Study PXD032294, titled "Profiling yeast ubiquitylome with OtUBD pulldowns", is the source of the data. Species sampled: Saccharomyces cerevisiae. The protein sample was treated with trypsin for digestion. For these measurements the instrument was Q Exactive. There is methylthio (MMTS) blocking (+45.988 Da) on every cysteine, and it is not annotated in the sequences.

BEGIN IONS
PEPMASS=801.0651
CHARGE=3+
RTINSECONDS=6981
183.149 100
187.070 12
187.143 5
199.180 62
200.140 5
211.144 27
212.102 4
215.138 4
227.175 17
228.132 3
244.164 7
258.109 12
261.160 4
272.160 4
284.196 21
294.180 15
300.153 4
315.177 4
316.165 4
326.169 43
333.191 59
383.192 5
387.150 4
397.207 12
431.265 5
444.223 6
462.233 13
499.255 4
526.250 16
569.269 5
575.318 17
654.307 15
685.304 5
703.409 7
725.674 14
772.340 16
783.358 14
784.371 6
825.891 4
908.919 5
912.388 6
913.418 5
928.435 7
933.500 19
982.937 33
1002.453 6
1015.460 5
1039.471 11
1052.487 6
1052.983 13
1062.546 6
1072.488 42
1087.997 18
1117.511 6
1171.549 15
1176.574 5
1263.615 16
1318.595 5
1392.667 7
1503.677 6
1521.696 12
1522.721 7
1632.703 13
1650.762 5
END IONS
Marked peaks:
333.191 → y(2) +WK
462.233 → y(3) +E
575.318 → y(4) +L
703.409 → y(5) +K
933.500 → y(7) +TE
1062.546 → y(8) +E
1176.574 → y(9) +N
1263.615 → y(10) +S
1392.667 → y(11) +E
1521.696 → y(12) +E
982.937 → y(16) 2+
1039.471 → y(17) 2+ +I
1087.997 → y(18) 2+ +P
725.674 → y(18) 3+
227.175 → b(2) +LL
316.165 → y(2)-NH3
444.223 → y(3)-H2O
1503.677 → y(12)-H2O
199.180 → a(2)
300.153 → IDA internal
326.169 → PID internal
387.150 → EQE internal
397.207 → PIDA internal
526.250 → PIDAE internal
654.307 → PIDAEQ internal
Matches:
1. LLPIDAEQEESNETEKLEWK	99%
Modified residues: none; Elemental formula: C105H165N25O39; Calculated monoisotopic mass: 2400.1697 Da; Mass error: +1.6 ppm; Backbone bonds with an ion: 13 of 19; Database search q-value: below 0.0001; From protein: Cell morphogenesis protein PAG1 (TAO3, P40468); Location: 909-928; Taxon: Saccharomyces cerevisiae; Observed mass: 2400.173 Da